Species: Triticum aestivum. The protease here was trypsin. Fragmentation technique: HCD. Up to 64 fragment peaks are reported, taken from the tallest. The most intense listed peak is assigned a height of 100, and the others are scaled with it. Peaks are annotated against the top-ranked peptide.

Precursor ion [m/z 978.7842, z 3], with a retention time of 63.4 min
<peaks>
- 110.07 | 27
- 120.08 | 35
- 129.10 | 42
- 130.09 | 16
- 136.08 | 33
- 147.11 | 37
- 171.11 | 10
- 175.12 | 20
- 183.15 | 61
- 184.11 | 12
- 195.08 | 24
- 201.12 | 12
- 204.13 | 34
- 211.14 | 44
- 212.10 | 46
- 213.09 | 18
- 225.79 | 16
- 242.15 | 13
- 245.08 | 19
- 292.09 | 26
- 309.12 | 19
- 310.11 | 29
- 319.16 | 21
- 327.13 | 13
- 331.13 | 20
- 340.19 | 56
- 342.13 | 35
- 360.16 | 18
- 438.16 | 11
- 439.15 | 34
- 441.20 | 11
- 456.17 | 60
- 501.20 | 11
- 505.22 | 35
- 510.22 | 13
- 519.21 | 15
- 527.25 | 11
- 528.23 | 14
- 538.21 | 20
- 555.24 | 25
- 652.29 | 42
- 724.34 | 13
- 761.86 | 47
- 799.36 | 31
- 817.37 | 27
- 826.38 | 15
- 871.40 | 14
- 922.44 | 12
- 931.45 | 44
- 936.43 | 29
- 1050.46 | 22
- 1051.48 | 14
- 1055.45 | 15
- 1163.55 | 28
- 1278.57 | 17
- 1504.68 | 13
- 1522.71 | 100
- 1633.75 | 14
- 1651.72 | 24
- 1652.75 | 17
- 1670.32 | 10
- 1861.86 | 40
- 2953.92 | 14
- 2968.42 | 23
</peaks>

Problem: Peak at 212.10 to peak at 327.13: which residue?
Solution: The gap equals 115.03 and corresponds to aspartate (D), which has a residue mass of 115.03.

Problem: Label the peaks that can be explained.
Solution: 147.11 y1; 204.13 y2; 319.16 y3; 505.22 y5; 652.29 y6; 799.36 y7; 936.43 y8; 1050.46 y9; 1163.55 y10; 1278.57 y11; 1522.71 y13; 761.86 y13^2+; 1651.72 y14; 826.38 y14^2+; 1861.86 y16; 931.45 y16^2+; 212.10 b2; 327.13 b3; 456.17 b4; 555.24 b5; 129.10 y1-H2O; 130.09 y1-NH3; 1504.68 y13-H2O; 1633.75 y14-H2O; 817.37 y14-H2O^2+; 922.44 y16-H2O^2+; 195.08 b2-NH3; 309.12 b3-H2O; 310.11 b3-NH3; 438.16 b4-H2O; 439.15 b4-NH3; 538.21 b5-NH3; 1055.45 b11-H2O; 184.11 a2; 527.25 a5; 183.15 internal-PI-CO; 211.14 internal-PI; 213.09 internal-PD; 245.08 internal-DE; 340.19 internal-PIE; 342.13 internal-PDE; 360.16 internal-PFD; 441.20 internal-PDEV; 724.34 internal-PFDLNH; 110.07 Imm-H; 120.08 Imm-F

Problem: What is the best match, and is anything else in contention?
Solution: NPDEVGSADSTPIEPFDLNHFFGEDGK, probability 90%

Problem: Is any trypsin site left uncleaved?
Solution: None.